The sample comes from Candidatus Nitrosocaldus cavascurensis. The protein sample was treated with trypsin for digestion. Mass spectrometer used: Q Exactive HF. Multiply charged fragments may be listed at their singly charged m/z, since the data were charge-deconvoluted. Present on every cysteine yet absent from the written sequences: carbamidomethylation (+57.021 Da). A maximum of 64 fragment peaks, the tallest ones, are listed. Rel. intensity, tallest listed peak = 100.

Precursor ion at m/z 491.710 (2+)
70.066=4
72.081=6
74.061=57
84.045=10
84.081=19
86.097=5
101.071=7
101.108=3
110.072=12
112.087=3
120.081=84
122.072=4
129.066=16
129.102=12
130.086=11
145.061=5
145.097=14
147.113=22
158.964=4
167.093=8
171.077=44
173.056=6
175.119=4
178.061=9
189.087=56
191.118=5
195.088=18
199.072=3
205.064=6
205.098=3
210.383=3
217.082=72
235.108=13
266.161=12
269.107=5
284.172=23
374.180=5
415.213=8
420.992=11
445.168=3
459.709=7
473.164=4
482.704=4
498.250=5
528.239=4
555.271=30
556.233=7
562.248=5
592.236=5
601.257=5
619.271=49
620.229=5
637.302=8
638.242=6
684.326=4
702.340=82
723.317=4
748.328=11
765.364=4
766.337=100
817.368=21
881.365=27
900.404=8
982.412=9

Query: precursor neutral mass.
By the relation M = (m/z − 1.00728) × 2, M is 981.405 Da.

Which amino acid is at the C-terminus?
Lysine, written K.

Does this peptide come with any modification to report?
Yes; oxidation on M5.

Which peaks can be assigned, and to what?
74.061 a1+ | 84.081 imm. K-NH3 | 101.108 imm. K | 110.072 imm. H | 120.081 imm. F | 129.102 y1-H2O+ | 130.086 y1-NH3+ | 147.113 y1+ | 189.087 a2+ | 199.072 b2-H2O+ | 205.064 internal GM[Oxidation] | 205.098 internal FG | 217.082 b2+ | 266.161 y2-H2O+ | 269.107 internal MH | 284.172 y2+ | 415.213 y3+ | 459.709 p-CH4SO++ | 473.164 internal GM[Oxidation]MH | 482.704 p-H2O++ | 498.250 y4-CH4SO+ | 555.271 y5-CH4SO+ | 562.248 y4+ | 619.271 y5+ | 702.340 y6-CH4SO+ | 766.337 y6+ | 817.368 y7-CH4SO+ | 881.365 y7+ | 982.412 p+

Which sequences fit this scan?
1) TDFGM[Oxidation]MHK	high, 95%
2) TDFGMM[Oxidation]HK	very low, 5%
Positional isomers that this scan does not fully resolve.

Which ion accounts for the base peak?
The signal at m/z 766.337 corresponds to y6+, namely the last 6 residues (FGMMHK), charge 1+.

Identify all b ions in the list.
b2.

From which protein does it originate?
Glycosyl transferase (NCAV_0347, A0A2K5APG3), residues 656 to 663.

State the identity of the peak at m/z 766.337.
mz=766.337; ion=y6+; description=the last 6 residues (FGMMHK), charge 1+